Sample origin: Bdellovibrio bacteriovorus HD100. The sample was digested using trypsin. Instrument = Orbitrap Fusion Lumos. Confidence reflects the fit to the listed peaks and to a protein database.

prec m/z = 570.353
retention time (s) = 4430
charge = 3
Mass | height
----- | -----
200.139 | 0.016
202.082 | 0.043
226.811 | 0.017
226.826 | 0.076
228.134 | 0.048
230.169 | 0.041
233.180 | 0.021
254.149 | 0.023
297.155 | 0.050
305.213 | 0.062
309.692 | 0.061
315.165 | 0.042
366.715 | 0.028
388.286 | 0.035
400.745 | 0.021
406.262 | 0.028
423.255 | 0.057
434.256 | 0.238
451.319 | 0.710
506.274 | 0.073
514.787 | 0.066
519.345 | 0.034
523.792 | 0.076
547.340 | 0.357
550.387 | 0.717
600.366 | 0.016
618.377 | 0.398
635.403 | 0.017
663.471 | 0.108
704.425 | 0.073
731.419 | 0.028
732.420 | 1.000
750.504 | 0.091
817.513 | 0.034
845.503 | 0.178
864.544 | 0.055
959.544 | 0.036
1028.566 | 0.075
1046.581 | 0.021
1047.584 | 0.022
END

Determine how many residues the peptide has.
It contains 10 residues.

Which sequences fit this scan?
[TMTpro]-EIANINSLVK[TMTpro]
Assignment confidence: 0.99
Alternative assignments: n/a

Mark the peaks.
732.420 -> b4; 550.387 -> y2; 451.319 -> y1; 618.377 -> b3; 547.340 -> b2; 434.256 -> b1; 845.503 -> b5; 663.471 -> y3; 750.504 -> y4; 1028.566 -> b7-H2O; 704.425 -> a4; 305.213 -> tag ion; 864.544 -> y5; 297.155 -> internal-INS-H2O; 228.134 -> internal-NI; 202.082 -> internal-NS; 315.165 -> internal-INS; 959.544 -> b6; 817.513 -> a5; 519.345 -> a2; 406.262 -> a1; 1047.584 -> b7 isotope; 1046.581 -> b7; 600.366 -> b3-H2O; 200.139 -> internal-NI-CO

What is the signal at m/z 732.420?
The ion observed at m/z 732.420 is b4. It represents the first 4 residues (EIAN), charge 1+.

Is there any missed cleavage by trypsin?
Zero missed sites.